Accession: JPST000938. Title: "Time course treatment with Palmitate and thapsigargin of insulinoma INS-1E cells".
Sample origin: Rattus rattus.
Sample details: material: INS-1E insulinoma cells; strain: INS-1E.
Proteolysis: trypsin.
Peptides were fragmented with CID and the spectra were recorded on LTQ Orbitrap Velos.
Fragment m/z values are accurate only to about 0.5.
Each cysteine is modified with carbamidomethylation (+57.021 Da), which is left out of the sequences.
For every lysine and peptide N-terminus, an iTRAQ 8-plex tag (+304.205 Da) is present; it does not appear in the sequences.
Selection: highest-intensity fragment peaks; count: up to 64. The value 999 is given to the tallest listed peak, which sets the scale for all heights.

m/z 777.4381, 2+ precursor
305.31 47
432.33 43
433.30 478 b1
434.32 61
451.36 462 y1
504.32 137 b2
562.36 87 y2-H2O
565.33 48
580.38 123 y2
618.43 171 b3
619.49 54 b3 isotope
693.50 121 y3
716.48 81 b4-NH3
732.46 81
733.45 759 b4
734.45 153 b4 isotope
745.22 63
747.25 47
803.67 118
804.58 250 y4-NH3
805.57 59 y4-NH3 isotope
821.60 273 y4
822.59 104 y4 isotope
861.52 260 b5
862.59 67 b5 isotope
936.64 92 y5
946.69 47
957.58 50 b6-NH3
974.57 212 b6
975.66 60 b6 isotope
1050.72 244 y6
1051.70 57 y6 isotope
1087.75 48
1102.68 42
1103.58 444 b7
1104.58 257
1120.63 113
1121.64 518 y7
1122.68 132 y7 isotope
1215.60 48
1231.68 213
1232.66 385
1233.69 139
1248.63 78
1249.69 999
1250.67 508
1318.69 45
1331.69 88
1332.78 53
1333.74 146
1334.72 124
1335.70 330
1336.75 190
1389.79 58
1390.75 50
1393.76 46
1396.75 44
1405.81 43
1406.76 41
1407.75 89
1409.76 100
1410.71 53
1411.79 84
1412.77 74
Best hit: QANDQLEK
Conf.: 0.99
PTMs: only the fixed ones
Cleavages seen: 7 of 7
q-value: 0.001
Neutral mass: 1552.862 Da
Residues whose order the peaks leave open: none